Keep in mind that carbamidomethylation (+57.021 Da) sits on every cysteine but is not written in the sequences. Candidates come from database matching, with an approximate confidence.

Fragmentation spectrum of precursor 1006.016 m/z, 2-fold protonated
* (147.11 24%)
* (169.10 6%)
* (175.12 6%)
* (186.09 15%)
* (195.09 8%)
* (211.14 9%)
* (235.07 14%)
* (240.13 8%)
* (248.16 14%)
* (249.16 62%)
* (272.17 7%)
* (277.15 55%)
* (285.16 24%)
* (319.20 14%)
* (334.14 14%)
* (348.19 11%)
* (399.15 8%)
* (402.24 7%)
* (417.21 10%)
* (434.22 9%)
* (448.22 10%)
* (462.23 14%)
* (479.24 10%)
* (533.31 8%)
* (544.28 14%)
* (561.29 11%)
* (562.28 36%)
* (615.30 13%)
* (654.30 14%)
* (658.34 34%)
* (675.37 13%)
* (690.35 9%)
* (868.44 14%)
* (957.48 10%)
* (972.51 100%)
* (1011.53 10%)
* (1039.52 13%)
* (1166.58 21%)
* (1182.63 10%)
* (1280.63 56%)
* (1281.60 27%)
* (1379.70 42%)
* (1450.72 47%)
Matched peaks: [(972.51, "y10"), (249.16, "a2"), (1280.63, "y13"), (277.15, "b2"), (1450.72, "y15"), (1379.70, "y14"), (562.28, "y6"), (658.34, "y7-NH3"), (147.11, "y1"), (285.16, "int. ANV"), (1166.58, "y12"), (186.09, "int. AN"), (462.23, "b4"), (248.16, "y2"), (544.28, "b5-NH3"), (319.20, "y3"), (615.30, "b6-NH3"), (675.37, "y7"), (1039.52, "b10"), (348.19, "b3"), (561.29, "b5"), (1011.53, "a10"), (434.22, "y4"), (690.35, "y14++"), (533.31, "a5"), (195.09, "int. GH"), (169.10, "int. PA")]
Proposed peptide: YLANVAVNGHPAELGADATK
Chance of being right: 99%
Modifications: none | Chemical formula: C88H139N25O29 | Calculated monoisotopic mass: 2010.0171 Da | Bond coverage: 14 of 19 | Protein's organism: Phaeocystis antarctica

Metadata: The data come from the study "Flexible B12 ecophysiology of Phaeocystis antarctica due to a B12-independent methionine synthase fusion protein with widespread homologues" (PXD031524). Species of origin: Phaeocystis antarctica. The peptides come from proteins digested with trypsin. What were the spectra measured on? Q Exactive.